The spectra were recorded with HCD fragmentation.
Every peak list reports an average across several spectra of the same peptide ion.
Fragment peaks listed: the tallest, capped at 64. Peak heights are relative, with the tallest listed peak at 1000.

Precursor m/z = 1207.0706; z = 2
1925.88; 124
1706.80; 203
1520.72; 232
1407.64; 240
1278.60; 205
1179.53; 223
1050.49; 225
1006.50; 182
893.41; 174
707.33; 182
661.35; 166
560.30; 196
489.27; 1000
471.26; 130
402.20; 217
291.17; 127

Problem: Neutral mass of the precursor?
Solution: By the relation M = (m/z − 1.00728) × 2, M is 2412.127 Da.

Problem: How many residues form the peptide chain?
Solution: Peptide length = 23 residues.

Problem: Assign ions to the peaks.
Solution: y3 +GSK 291.17, y5 +PT 489.27, y6 +A 560.30, y7 +T 661.35, y11 1050.49, y12 +E 1179.53, y13 +V 1278.60, y14 +E 1407.64, y15 +L 1520.72, y16 +W 1706.80, b4 402.20, b7 +SAF 707.33, b8 +W 893.41, b9 +L 1006.50, y5-H2O 471.26

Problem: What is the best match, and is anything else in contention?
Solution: KASDSAFWLEVEGNSMTAPTGSK
Match probability: 99%

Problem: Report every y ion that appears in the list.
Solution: y3, y5, y6, y7, y11, y12, y13, y14, y15 and y16.

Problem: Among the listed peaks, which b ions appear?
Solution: b4, b7, b8 and b9.